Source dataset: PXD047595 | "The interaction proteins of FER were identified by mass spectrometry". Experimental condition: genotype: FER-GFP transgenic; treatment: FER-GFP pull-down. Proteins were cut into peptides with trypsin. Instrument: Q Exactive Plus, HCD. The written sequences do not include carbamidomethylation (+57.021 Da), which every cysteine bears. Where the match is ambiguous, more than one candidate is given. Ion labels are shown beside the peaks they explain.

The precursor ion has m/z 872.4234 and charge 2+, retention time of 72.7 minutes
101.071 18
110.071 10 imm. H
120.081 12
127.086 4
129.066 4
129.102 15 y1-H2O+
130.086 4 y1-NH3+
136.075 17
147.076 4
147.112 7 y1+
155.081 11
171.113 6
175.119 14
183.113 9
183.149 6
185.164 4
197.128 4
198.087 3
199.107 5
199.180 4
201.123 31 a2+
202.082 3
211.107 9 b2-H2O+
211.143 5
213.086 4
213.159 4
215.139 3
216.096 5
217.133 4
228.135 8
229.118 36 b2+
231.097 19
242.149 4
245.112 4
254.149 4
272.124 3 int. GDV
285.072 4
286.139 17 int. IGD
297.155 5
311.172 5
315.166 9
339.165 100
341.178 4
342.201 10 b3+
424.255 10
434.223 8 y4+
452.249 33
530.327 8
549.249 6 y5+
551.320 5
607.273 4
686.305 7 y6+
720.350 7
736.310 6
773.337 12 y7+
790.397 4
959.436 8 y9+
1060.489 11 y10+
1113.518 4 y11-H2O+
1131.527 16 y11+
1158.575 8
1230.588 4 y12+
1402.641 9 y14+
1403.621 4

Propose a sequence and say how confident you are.
* DLIGDVATSVSHDGTEK 0.99

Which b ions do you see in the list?
b2 and b3.

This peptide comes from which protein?
AT4g00300 protein (A_IG005I10.16, O23072), residues 494 to 510; the same sequence is also encoded elsewhere (other genes: 4).

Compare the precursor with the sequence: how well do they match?
The theoretical value, m/z 872.4234, yields a relative error of 0.0 ppm.

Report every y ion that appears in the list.
y1, y4, y5, y6, y7, y9, y10, y11, y12 and y14.